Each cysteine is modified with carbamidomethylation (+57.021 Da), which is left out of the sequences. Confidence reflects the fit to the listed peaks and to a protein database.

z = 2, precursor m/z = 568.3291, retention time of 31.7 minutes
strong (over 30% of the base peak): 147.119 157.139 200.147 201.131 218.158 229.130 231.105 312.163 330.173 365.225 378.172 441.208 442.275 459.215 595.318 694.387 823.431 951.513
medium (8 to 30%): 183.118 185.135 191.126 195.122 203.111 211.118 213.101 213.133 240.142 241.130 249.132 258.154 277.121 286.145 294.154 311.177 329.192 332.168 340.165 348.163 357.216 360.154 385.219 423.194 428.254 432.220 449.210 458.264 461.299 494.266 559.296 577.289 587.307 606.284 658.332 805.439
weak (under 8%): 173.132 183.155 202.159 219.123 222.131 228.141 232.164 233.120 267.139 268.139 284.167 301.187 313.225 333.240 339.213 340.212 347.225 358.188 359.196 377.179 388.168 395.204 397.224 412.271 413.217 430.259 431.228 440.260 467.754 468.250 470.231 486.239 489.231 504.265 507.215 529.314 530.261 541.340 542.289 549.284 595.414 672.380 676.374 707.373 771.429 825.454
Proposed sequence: LAKEVTEFAK
Est. probability: 99%
Modifications: none | Formula: C52H86N12O16 | Theoretical neutral mass: 1134.6285 Da | Mass error: +13.3 ppm | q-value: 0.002 | From protein: Albumin (ALB, P49822) | Residues: 66-75 | Precursor neutral mass: 1134.644 Da
Assigned peaks: 147.119 is y1 | 157.139 is a2 | 185.135 is b2 | 201.131 is y2-NH3 | 218.158 is y2 | 311.177 is int(AKE-H2O) | 312.163 is int(EVT-H2O) | 313.225 is b3 | 329.192 is int(AKE) | 330.173 is int(EVT) | 339.213 is int(KEV-H2O) | 348.163 is int(EFA) | 357.216 is int(KEV) | 360.154 is int(TEF-H2O) | 365.225 is y3 | 378.172 is int(TEF) | 428.254 is int(AKEV) | 442.275 is b4 | 449.210 is int(TEFA) | 458.264 is int(KEVT) | 459.215 is int(EVTE) | 467.754 is y8-NH3^2+ | 494.266 is y4 | 541.340 is b5 | 595.318 is y5 | 676.374 is y6-H2O | 694.387 is y6 | 771.429 is b7 | 805.439 is y7-H2O | 823.431 is y7 | 951.513 is y8

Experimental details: Material from Canis lupus familiaris was analysed. Label-free plasma proteomics examined how diabetes mellitus alters the canine plasma proteome and whether 90 days of daily oral astaxanthin supplementation, given alongside standard treatment, shifts it. Diabetic dogs were sampled before (day 0) and after (day 90) supplementation, and clinically healthy dogs were sampled once as controls. Plasma samples were pooled within each group before analysis. Experimental condition: material: blood plasma (pooled within group); health: diabetes mellitus; time: day 0; method: nano-LC C18, positive mode, Q-TOF compact, label-free. The digestion used trypsin.